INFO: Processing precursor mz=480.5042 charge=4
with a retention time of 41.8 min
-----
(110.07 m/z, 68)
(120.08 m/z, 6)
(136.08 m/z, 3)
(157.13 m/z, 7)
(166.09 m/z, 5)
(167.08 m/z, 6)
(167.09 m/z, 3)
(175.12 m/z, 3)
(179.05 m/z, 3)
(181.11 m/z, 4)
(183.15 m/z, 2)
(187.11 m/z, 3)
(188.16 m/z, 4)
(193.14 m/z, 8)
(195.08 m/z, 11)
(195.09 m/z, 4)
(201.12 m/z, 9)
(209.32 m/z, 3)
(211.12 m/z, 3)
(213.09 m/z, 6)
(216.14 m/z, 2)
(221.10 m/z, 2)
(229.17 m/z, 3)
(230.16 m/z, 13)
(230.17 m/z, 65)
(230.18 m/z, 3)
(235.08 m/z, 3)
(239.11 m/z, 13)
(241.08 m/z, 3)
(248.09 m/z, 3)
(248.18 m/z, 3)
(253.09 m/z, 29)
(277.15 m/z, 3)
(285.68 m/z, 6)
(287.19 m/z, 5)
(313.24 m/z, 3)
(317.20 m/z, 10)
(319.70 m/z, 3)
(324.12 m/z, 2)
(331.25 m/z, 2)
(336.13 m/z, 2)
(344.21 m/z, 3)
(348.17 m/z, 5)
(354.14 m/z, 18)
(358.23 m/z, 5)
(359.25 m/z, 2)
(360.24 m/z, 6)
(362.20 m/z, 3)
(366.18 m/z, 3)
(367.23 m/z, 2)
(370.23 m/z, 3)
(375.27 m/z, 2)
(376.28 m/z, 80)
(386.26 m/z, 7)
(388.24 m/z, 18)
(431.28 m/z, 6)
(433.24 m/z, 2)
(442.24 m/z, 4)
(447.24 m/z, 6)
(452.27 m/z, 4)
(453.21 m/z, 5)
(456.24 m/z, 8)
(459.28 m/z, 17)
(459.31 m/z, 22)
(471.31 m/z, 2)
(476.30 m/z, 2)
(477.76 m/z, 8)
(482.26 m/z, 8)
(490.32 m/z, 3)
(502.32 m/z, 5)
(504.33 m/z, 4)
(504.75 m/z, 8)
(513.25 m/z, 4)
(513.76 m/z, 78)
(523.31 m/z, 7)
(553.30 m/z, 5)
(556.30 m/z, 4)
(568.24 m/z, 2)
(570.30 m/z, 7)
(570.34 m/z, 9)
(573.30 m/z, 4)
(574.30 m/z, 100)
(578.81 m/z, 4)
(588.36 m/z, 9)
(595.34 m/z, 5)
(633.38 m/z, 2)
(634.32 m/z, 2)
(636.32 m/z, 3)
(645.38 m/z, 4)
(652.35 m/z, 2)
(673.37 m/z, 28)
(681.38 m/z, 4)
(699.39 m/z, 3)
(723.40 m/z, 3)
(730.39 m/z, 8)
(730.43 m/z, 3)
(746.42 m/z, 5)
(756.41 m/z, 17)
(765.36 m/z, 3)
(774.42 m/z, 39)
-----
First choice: [+229.1629]-GTADVTHDLQEM[+15.9949]K[+229.1629], probability 99%
Mass error: +0.3 ppm
Source protein: Solute carrier family 2, facilitated glucose transporter member 1 (SLC2A1, P11166)
Position in protein: 233-245
Species: Homo sapiens
Neutral mass: 1917.988 Da
Order not shown by the fragments: none
Peak annotations: imm. H 110.07 | int VT 201.12 | int TH-CO 211.12 | int TH-H2O 221.10 | intact tag 230.17 | int TH 239.11 | int HD 253.09 | b1 287.19 | int THD-H2O 336.13 | int THD 354.14 | y1-NH3 359.25 | a2 360.24 | int HDL 366.18 | b2-H2O 370.23 | y1 376.28 | b2 388.24 | a3 431.28 | b7-H2O 2+ 447.24 | int DVTH 453.21 | b7 2+ 456.24 | b3 459.28 | y2-CH4SO 459.31 | b8-H2O 2+ 504.75 | b8 2+ 513.76 | y2 523.31 | b9 2+ 570.30 | y7 2+ 573.30 | b4 574.30 | y3-CH4SO 588.36 | b10 2+ 634.32 | a5 645.38 | y3 652.35 | b5 673.37 | a6 746.42 | b6-H2O 756.41 | b6 774.42

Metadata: The sample material stems from Homo sapiens. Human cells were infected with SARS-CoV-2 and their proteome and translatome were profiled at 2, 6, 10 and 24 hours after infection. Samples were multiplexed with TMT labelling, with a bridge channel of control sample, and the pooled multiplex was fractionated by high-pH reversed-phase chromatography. Experimental condition: run type: fraction series; material: cells; fraction: 3. Enzymatic digestion was performed using trypsin. Data were collected with HCD fragmentation on Q Exactive HF.